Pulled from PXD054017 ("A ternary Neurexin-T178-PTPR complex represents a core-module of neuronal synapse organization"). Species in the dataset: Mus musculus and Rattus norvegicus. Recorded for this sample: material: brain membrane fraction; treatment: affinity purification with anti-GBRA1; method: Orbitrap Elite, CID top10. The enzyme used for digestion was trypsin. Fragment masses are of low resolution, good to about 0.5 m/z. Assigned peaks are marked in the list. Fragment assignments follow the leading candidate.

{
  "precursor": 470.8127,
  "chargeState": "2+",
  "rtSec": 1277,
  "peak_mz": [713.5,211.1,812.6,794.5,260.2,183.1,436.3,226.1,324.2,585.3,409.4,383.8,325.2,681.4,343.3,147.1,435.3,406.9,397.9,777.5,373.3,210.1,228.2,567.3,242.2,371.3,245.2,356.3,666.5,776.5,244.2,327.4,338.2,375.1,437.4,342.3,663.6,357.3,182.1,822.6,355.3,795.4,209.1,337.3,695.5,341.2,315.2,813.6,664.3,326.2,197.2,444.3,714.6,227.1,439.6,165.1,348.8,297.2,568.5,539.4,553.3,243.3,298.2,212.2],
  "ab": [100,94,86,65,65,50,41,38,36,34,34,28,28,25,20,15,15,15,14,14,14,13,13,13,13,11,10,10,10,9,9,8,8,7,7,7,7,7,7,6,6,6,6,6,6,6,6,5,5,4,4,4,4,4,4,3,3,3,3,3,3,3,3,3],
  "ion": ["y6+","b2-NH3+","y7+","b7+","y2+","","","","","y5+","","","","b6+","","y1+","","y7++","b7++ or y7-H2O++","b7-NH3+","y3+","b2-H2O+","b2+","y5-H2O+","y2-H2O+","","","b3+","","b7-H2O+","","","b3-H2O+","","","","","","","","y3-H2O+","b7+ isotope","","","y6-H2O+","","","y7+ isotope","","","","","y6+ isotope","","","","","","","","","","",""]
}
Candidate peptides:
- KVKDPLIK - probable, 85%
- KVKPDLIK - outside chance, 10%
Theoretical neutral mass: 939.6117 Da
Precursor error: -0.9 ppm
Matched intensity: 58%
Backbone bonds with an ion: 6 of 7
From protein: Gamma-aminobutyric acid receptor subunit alpha-1 (Gabra1, P62812)
Location: 355-362
Residues whose order the peaks leave open: D4-P5